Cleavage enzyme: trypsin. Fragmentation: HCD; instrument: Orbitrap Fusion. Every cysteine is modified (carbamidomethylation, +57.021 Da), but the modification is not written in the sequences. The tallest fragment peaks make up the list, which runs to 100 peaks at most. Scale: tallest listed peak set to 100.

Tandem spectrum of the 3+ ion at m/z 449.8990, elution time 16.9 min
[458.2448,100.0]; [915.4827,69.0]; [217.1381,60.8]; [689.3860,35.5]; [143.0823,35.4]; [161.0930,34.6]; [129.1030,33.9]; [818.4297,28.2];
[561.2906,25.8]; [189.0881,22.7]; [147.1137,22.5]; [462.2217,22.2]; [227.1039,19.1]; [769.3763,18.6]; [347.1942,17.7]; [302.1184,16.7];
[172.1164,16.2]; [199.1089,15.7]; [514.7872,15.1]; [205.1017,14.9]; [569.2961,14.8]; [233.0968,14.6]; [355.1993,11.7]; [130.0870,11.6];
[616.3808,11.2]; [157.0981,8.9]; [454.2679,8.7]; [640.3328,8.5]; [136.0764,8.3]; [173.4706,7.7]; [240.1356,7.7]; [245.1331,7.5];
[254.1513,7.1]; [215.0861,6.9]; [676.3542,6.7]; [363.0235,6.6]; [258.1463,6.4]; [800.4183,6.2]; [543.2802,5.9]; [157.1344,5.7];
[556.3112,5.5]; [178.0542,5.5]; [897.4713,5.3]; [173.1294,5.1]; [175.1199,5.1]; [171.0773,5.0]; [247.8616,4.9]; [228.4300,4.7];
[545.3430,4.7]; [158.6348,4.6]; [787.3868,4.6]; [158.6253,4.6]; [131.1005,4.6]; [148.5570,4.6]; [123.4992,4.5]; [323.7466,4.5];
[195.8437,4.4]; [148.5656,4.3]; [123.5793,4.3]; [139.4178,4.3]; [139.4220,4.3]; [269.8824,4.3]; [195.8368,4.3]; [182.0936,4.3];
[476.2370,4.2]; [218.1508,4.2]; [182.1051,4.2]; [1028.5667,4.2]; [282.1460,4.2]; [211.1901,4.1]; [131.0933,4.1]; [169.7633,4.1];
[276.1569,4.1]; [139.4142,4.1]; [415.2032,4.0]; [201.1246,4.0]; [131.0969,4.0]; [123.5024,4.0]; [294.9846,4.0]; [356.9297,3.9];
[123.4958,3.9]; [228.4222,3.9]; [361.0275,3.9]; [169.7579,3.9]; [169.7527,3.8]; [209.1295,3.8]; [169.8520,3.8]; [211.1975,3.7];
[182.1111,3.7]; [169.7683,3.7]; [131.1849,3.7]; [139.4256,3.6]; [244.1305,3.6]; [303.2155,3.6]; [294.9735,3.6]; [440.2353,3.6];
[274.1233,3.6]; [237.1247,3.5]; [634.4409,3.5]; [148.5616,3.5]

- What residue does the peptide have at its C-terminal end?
  Lysine [K].

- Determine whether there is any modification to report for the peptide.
  The answer is no.

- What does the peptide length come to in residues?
  The peptide has 12 residues.

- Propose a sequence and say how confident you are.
    STMLPEKVDAEK 0.99

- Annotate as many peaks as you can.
  y1-H2O at 129.1030, y1-NH3 at 130.0870, y1 at 147.1137, a2 at 161.0930, b2-H2O at 171.0773, b2 at 189.0881, internal PE-CO at 199.1089, internal TM-CO at 205.1017, internal TM-H2O at 215.0861, internal ML-CO at 217.1381, internal PE at 227.1039, internal TM at 233.0968, internal ML at 245.1331, y2-H2O at 258.1463, y2 at 276.1569, b3-H2O at 302.1184, y3 at 347.1942, internal PEK at 355.1993, b4-H2O at 415.2032, internal PEKV at 454.2679, y8²⁺ at 458.2448, y4 at 462.2217, y9²⁺ at 514.7872, y5-H2O at 543.2802, y5 at 561.2906, internal PEKVD at 569.2961, internal PEKVDA at 640.3328, y6 at 689.3860, y7-H2O at 800.4183, y7 at 818.4297, y8-H2O at 897.4713, y8 at 915.4827, y9 at 1028.5667

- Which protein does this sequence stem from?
  Small heat shock protein-like protein (hsp_3, A0A2C9CGA0, Kuenenia stuttgartiensis), residues 108 to 119.

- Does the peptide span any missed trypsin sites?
  Missed sites: 1, after K7.

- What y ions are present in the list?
  y1, y2, y3, y4, y5, y6, y7, y8 and y9.